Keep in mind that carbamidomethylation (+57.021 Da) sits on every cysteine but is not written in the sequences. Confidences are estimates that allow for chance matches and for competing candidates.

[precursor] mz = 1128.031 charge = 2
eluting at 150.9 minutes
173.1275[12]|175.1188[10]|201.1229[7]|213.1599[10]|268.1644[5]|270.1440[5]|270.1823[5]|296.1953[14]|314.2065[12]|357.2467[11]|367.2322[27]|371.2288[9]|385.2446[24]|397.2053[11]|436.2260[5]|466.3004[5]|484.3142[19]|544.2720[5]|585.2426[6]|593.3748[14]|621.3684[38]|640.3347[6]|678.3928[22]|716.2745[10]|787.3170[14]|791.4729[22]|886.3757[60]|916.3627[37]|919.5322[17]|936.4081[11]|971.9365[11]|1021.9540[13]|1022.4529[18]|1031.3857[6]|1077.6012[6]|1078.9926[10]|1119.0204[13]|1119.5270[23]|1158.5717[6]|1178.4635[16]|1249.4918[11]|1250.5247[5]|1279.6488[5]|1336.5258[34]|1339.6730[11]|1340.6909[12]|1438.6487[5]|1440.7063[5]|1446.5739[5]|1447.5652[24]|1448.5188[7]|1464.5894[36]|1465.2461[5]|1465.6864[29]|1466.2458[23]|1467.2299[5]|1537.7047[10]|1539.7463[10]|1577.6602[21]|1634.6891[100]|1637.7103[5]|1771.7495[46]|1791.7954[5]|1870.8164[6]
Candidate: VLTAVHGIQSAFDEAMSYCR
Est. probability: 99%
Could also be: n/a
PTMs: only the fixed ones
Formula: C97H151N27O31S2
Explained intensity: 76%
Species: Homo sapiens
Order not fixed by the main ion series: V1-L2, S17-C19
Fragment annotation: 175.1188 = y1; 213.1599 = b2; 296.1953 = b3-H2O; 314.2065 = b3; 357.2467 = a4; 367.2322 = b4-H2O; 385.2446 = b4; 436.2260 = internal-HGIQ; 466.3004 = b5-H2O; 484.3142 = b5; 585.2426 = y4; 593.3748 = a6; 621.3684 = b6; 678.3928 = b7; 716.2745 = y5; 787.3170 = y6; 791.4729 = b8; 886.3757 = y15^2+; 916.3627 = y7; 919.5322 = b9; 1021.9540 = y18^2+; 1022.4529 = y18^2+ 13C; 1031.3857 = y8; 1077.6012 = b11; 1119.0204 = precursor-H2O^2+; 1119.5270 = precursor-NH3^2+; 1178.4635 = y9; 1249.4918 = y10; 1336.5258 = y11; 1446.5739 = y12-H2O; 1447.5652 = y12-NH3; 1464.5894 = y12; 1577.6602 = y13; 1634.6891 = y14; 1771.7495 = y15; 1870.8164 = y16

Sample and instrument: Sample species: Homo sapiens. Experimental condition: strain: K562; treatment: none (nuclear proteome); extract: nuclear extract, FASP digest; method: label-free, SAX fractionation; fraction: SAX pH 3. Protease for the digest: trypsin. Fragment ions were generated by HCD.